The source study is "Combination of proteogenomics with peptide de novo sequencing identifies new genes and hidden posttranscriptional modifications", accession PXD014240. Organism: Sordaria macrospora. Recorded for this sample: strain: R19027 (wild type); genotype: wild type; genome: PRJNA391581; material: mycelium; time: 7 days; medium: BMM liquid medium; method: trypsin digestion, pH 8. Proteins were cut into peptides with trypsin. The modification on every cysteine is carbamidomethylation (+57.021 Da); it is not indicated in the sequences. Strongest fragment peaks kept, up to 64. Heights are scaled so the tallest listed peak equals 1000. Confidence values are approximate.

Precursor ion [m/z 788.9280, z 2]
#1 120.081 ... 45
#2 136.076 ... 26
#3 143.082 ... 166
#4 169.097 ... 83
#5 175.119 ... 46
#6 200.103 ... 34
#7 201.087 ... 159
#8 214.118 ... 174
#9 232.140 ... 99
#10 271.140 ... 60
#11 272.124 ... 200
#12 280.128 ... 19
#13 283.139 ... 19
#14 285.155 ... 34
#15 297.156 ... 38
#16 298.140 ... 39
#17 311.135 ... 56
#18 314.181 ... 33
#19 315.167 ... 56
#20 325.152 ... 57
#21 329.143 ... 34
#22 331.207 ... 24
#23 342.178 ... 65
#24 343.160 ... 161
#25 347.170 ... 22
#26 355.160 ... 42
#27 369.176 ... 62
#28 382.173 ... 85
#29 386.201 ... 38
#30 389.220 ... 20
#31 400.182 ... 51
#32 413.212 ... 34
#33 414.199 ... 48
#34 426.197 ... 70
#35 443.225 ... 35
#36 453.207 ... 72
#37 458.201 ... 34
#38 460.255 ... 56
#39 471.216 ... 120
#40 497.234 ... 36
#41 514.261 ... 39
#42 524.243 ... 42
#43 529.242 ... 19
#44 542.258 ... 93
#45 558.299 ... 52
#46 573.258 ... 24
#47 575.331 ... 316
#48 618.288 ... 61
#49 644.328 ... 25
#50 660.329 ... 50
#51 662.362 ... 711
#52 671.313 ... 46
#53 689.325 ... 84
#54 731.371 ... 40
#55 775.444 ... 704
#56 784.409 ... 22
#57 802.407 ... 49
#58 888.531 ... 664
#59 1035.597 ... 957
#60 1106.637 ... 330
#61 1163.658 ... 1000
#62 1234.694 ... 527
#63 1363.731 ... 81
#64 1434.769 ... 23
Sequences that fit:
1. AAAEAGAFLISPFVGR (confident)
PTMs: none; Precursor mass error: +0.3 ppm; Bond coverage: 13 of 15; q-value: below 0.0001; Protein: Transaldolase (SMACR_05032, A0A8S9A325); Location: 168-183; Organism: Sordaria macrospora; Specificity: one end was not made by the enzyme; Residues whose order the peaks leave open: P12-F13
Fragment matches: y1 at 175.119, y2 at 232.140, y3 at 331.207, y5 at 575.331, y6 at 662.362, y7 at 775.444, y8 at 888.531, y9 at 1035.597, y10 at 1106.637, y11 at 1163.658, y12 at 1234.694, y13 at 1363.731, y14 at 1434.769, b2 at 143.082, b3 at 214.118, b4 at 343.160, b5 at 414.199, b6 at 471.216, b7 at 542.258, b8 at 689.325, b9 at 802.407, y3-NH3 at 314.181, y5-NH3 at 558.299, b4-H2O at 325.152, b6-H2O at 453.207, b7-H2O at 524.243, b8-H2O at 671.313, a4 at 315.167, a5 at 386.201, a6 at 443.225, a7 at 514.261, AGA internal at 200.103, AE internal at 201.087, AAE internal at 272.124, AEAG internal at 329.143, AGAF internal at 347.170, GAFL internal at 389.220, F immonium at 120.081